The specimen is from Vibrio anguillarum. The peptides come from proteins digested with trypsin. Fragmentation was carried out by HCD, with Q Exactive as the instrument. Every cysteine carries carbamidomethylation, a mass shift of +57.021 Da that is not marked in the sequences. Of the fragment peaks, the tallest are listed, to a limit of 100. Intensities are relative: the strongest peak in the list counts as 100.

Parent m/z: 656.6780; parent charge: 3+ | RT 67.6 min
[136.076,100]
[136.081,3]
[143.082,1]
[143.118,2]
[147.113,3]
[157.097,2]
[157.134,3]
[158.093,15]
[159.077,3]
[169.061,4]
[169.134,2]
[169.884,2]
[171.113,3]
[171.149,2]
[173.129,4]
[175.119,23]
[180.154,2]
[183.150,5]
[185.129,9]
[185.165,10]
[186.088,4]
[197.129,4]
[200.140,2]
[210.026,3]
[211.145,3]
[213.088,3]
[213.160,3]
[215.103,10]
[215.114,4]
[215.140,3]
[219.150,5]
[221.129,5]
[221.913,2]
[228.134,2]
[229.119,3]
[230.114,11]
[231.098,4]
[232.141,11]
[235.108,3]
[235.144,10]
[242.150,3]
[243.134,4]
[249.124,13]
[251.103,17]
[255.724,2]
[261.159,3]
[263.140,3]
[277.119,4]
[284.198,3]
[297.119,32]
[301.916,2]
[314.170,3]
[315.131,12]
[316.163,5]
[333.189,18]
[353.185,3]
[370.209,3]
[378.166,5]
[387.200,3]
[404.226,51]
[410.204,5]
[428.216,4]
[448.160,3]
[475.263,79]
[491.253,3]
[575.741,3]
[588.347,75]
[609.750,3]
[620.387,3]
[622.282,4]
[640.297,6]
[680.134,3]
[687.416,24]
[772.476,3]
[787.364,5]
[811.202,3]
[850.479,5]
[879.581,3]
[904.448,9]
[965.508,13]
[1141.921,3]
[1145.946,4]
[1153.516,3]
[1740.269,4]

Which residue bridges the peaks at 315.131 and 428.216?
The gap comes to 113.085. The residue that fits is leucine or isoleucine (L/I), residue mass 113.084.

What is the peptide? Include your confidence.
* EGQLETFVVDYVLAATGR (99%)

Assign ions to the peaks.
imm Y = 136.076; internal AA = 143.082; internal LA-28 = 157.134; y1-17 = 158.093; a2 = 159.077; b2-18 = 169.061; y1 = 175.119; internal LA = 185.129; internal VL-28 = 185.165; internal GQ = 186.088; internal ET-18 = 213.088; internal VL = 213.160; internal VD = 215.103; y2-17 = 215.114; internal LE-28 = 215.140; internal TF-28 = 221.129; internal ATG = 230.114; internal ET = 231.098; y2 = 232.141; internal YV-28 = 235.144; internal QL = 242.150; internal LE = 243.134; internal TF = 249.124; internal YV = 263.140; internal VLA = 284.198; b3-18 = 297.119; internal VVD = 314.170; b3 = 315.131; y3-17 = 316.163; y3 = 333.189; internal ETF = 378.166; y4-17 = 387.200; y4 = 404.226; b4-18 = 410.204; b4 = 428.216; y5 = 475.263; internal LETF = 491.253; y6 = 588.347; b6-18 = 640.297; y7 = 687.416; b7-18 = 787.364; y8 = 850.479; b8 = 904.448; y9 = 965.508

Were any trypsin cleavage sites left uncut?
None were missed.

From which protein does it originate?
Dihydrolipoyl dehydrogenase (EAY07_07860, A0AAW4AT29), residues 259 to 276 (other genes whose proteins hold it: 4).